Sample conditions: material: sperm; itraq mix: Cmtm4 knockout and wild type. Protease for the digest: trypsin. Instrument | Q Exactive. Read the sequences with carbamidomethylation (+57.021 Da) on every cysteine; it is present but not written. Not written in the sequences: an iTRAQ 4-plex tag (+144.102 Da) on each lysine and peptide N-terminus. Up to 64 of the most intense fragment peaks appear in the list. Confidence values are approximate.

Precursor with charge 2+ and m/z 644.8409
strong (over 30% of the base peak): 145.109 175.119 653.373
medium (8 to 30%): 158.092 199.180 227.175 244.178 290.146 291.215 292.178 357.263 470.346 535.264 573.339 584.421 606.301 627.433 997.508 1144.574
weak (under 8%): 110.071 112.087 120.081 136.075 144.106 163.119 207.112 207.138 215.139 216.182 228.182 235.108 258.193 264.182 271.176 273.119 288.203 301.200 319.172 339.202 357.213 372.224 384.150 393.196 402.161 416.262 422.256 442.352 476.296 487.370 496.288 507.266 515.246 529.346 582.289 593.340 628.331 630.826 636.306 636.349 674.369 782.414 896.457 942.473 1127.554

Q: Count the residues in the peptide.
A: 10 residues in total.

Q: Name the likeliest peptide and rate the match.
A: FTNEPPQGVR
Confidence: 99%
Alternative assignments: nothing close

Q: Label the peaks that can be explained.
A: 175.119 [y1], 653.373 [y6], 782.414 [y7], 896.457 [y8], 997.508 [y9], 292.178 [b1], 507.266 [b3], 636.306 [b4], 158.092 [y1-NH3], 636.349 [y6-NH3], 264.182 [a1], 112.087 [immonium R-NH3], 120.081 [immonium F], 145.109 [whole tag]

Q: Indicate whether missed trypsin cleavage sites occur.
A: Zero.